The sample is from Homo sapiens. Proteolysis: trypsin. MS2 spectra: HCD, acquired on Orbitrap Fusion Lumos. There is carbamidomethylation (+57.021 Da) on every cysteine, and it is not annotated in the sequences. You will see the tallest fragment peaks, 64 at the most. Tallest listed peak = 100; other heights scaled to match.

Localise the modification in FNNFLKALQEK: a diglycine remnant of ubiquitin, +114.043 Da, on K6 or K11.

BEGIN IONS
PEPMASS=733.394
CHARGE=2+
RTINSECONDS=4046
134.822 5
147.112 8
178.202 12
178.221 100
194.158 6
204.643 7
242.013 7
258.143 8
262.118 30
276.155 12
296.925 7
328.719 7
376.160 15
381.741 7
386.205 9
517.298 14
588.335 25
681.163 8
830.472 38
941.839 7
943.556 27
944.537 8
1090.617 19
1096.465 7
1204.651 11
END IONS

Site assignment: K6 (FNNFLK[GG]ALQEK). The signal assigned to y2 at 276.155, y4 at 517.298 and y5 at 588.335 is compatible with K6 and not with K11.

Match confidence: 99%
Annotation:
- 147.11: y1
- 258.14: y2-H2O
- 262.12: b2
- 276.16: y2
- 376.16: b3
- 386.21: y3-H2O
- 517.30: y4
- 588.34: y5
- 830.47: y6
- 943.56: y7
- 1090.62: y8